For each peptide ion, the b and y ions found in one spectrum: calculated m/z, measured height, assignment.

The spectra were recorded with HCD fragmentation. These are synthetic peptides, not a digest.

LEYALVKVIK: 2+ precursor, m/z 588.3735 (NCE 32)
147.113 21 y1
243.134 99 b2
260.197 11 y2
350.260 5 y6++
359.265 9 y3
385.779 6 y7++
406.197 18 b3
467.310 51 y8++
477.234 12 b4
487.360 25 y4
531.832 14 y9++
586.429 29 y5
590.318 6 b5
689.387 5 b6
699.513 42 y6
770.550 55 y7
817.482 3 b7
916.550 16 b8
933.613 100 y8
1029.634 4 b9
1062.656 19 y9

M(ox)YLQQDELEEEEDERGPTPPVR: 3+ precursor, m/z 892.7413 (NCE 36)
175.119 43 y1
311.106 73 b2
371.240 5 y3
424.190 76 b3
440.262 19 y8++
468.293 41 y4
504.783 100 y9++
552.249 6 b4
562.296 11 y10++
569.341 2 y5
626.818 12 y11++
666.393 10 y6
691.339 24 y12++
723.415 34 y7
755.860 26 y13++
820.382 22 y14++
876.924 32 y15++
879.516 6 y8
941.445 54 y16++
998.958 44 y17++
1008.559 19 y9
1062.988 26 y18++
1123.585 2 y10
1127.017 25 y19++
1183.559 29 y20++
1252.628 1 y11
1265.091 5 y21++

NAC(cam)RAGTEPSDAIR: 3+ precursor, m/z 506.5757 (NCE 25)
175.119 3 y1
186.087 10 b2
288.203 2 y2
329.680 81 y6++
359.240 7 y3
366.166 4 b7++
430.688 14 b8++
474.267 9 y4
502.219 3 b4
561.299 19 y5
573.256 3 b5
586.805 6 y11++
630.278 4 b6
658.352 100 y6
666.820 64 y12++
702.338 16 y13++
731.325 10 b7
787.394 5 y7
860.368 34 b8

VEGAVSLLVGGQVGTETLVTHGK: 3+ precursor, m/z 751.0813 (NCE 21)
204.134 2 y2
229.118 42 b2
286.140 9 b3
341.193 2 y3
357.177 28 b4
442.241 4 y4
456.245 22 b5
521.780 2 y10++
543.277 3 b6
571.314 2 y11++
635.344 1 y12++
654.393 2 y6
656.361 9 b7
663.854 12 y13++
692.365 48 y14++
741.899 42 y15++
755.441 3 y7
769.445 11 b8
798.441 44 y16++
854.983 21 y17++
868.514 8 b9
884.484 2 y8
898.499 90 y18++
925.535 2 b10
948.033 48 y19++
983.552 7 y20++
985.531 1 y9
1012.063 100 y21++
1042.553 7 y10
1076.584 12 y22++
1110.615 1 b12
1141.621 2 y11
1383.723 3 y14

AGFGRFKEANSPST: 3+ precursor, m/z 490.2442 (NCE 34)
120.066 100 y1
129.066 24 b2
207.098 9 y2
276.134 4 b3
304.150 16 y3
382.714 2 b7++
391.182 1 y4
447.235 12 b8++
482.754 8 b9++
489.257 11 b5
539.775 22 b10++
568.788 2 y10++
583.291 41 b11++
597.299 2 y11++
631.817 8 b12++
636.325 11 b6
670.833 1 y12++
675.333 5 b13++
764.420 10 b7
893.463 9 b8
964.500 5 b9
1078.543 8 b10
1165.575 4 b11